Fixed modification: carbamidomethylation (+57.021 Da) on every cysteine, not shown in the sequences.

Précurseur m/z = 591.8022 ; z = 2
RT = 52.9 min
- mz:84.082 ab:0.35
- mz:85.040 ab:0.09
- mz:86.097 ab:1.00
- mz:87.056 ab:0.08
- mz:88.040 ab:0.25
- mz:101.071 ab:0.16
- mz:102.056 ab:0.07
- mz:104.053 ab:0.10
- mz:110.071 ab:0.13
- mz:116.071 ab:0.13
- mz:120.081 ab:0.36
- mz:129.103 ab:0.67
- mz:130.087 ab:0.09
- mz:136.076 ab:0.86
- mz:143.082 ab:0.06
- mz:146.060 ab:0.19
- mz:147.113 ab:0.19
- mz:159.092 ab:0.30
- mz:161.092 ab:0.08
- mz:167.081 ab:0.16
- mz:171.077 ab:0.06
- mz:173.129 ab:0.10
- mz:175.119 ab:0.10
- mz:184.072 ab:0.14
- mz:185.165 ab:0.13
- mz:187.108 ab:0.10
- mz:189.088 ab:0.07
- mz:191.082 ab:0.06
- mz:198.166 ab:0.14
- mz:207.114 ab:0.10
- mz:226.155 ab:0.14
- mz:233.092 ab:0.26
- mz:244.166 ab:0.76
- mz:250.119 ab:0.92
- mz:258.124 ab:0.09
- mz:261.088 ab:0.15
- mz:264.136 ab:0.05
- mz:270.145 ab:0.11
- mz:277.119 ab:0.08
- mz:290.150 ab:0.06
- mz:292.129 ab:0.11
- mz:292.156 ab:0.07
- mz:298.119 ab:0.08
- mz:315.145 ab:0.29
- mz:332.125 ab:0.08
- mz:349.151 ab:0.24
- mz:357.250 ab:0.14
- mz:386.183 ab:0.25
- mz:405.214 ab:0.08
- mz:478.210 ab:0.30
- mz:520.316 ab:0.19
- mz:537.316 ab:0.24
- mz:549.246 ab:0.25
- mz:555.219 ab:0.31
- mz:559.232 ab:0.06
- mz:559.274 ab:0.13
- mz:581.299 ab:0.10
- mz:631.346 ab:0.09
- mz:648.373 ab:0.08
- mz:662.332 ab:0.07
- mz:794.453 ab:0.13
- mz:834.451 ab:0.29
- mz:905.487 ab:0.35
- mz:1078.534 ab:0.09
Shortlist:
  NYAWQYLPK | confident
Mods: none; Chemical formula: C58H79N13O14; Theoretical neutral mass: 1181.5869 Da; Share of listed intensity explained: 66%; Protein: NADH dehydrogenase [ubiquinone] 1 beta subcomplex subunit 3 (G4VBY8); Observed mass: 1181.590 Da; Stretches of unproven order: N1-Y2
Peaks accounted for:
147.113,y1
244.166,y2
357.250,y3
520.316,y4
648.373,y5
834.451,y6
905.487,y7
349.151,b3
129.103,y1-H2O
130.087,y1-NH3
226.155,y2-H2O
631.346,y5-NH3
261.088,b2-NH3
332.125,b3-NH3
87.056,a1
250.119,a2
258.124,int. AW
264.136,int. QY-CO
292.129,int. QY
315.145,int. WQ
386.183,int. AWQ
405.214,int. QYL
478.210,int. WQY
549.246,int. YAWQ
84.082,imm. K-NH3
86.097,imm. L/I
101.071,imm. Q
136.076,imm. Y
159.092,imm. W

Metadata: Origin (species): Schistosoma mansoni. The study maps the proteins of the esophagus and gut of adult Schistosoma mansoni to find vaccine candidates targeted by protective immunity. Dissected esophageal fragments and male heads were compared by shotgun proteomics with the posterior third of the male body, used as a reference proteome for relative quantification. Recorded for this sample: material: esophageal fragment; time: adult, 45 days after mouse infection. The protease here was trypsin.